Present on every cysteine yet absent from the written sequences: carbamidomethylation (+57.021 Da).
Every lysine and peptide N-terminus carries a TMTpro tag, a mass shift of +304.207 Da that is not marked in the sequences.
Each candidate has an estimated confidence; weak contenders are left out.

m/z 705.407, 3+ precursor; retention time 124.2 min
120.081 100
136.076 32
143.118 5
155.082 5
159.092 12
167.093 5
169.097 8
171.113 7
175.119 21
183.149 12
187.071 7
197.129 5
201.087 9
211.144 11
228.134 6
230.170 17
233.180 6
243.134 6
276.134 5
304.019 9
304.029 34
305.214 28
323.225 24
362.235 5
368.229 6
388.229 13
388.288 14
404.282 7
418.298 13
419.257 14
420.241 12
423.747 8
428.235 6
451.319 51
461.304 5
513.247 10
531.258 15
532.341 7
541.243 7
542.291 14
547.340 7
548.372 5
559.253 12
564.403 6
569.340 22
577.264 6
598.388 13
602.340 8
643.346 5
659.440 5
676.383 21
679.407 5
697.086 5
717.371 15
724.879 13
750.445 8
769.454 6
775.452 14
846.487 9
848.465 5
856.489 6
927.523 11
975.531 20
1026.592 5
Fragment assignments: 175.119 y1 | 228.134 y4-17^2 | 305.214 whole tag | 368.229 y3-17 | 418.298 b1 | 547.340 b2 | 569.340 y5 | 676.383 b3 | 769.454 y7 | 775.452 b4 | 846.487 b5 | 856.489 y8 | 927.523 y9 | 975.531 b6 | 1026.592 y10
Sequences that fit:
#1 LEEVAELVASSLPSPLR 99%
PTMs: only the fixed ones; Calculated mass: 2113.1955 Da; Matched intensity: 24%; Bond coverage: 12 of 16

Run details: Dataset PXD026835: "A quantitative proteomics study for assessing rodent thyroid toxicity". Sample source (organism): Rattus norvegicus. Sample conditions: strain: Wistar (RjHan:WI), male; material: liver; fraction: 2. Digestion enzyme: trypsin. MS instrument: Q Exactive HF | fragmentation: HCD.